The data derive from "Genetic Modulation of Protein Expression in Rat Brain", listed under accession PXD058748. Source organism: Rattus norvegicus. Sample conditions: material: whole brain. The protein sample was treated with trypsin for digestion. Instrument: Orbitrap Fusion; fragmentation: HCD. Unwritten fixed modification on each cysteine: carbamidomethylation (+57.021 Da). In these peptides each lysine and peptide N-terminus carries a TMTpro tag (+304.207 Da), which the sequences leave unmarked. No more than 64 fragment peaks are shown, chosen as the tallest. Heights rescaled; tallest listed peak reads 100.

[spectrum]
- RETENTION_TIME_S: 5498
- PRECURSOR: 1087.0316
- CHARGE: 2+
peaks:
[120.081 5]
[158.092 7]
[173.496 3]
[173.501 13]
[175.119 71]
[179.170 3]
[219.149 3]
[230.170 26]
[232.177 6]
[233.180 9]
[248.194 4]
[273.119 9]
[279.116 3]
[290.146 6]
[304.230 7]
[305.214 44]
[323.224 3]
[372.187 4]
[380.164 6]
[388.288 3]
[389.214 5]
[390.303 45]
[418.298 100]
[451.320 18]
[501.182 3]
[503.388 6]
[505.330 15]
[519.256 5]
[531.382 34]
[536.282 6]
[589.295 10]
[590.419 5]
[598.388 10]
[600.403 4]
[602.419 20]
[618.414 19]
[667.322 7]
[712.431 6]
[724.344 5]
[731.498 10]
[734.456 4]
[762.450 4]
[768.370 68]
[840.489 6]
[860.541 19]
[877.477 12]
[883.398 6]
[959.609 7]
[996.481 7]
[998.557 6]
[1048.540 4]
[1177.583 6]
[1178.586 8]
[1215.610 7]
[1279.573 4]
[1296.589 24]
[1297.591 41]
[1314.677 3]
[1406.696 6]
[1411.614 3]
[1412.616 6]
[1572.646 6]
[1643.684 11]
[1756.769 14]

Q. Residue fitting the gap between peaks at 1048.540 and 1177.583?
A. The peaks are 129.043 apart, matching glutamate (E) with residue mass 129.043.

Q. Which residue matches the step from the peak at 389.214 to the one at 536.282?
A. A difference of 147.068 is observed; it matches phenylalanine (F), residue mass 147.068.

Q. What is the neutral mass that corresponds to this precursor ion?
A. 2172.049 Da, calculated as (m/z − 1.00728) × 2.

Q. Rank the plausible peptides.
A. LLACDGNEIDTMFVDR (confidence 0.99)

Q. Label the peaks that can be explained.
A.
| m/z | ion |
|---|---|
| 120.08 | immonium F |
| 158.09 | y1-17 |
| 175.12 | y1 |
| 273.12 | y2-17 |
| 279.12 | int. MF |
| 290.15 | y2 |
| 305.21 | cleaved tag |
| 372.19 | y3-17 |
| 380.16 | int. TMF |
| 389.21 | y3 |
| 390.30 | a1 |
| 418.30 | b1 |
| 503.39 | a2 |
| 519.26 | y4-17 |
| 531.38 | b2 |
| 536.28 | y4 |
| 602.42 | b3 |
| 667.32 | y5 |
| 734.46 | a4 |
| 762.45 | b4 |
| 768.37 | y6 |
| 877.48 | b5 |
| 883.40 | y7 |
| 996.48 | y8 |
| 1048.54 | b7 |
| 1177.58 | b8 |
| 1178.59 | b8 13C |
| 1279.57 | y11-17 |
| 1296.59 | y11 |
| 1411.61 | y12 |

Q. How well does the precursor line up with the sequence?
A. Calculated m/z 1087.0331 implies an error of -1.3 ppm.

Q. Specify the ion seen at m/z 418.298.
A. At m/z 418.298: b1, corresponding to the first residue (L), charge 1+.

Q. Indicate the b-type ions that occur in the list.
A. b1, b2, b3, b4, b5, b7 and b8.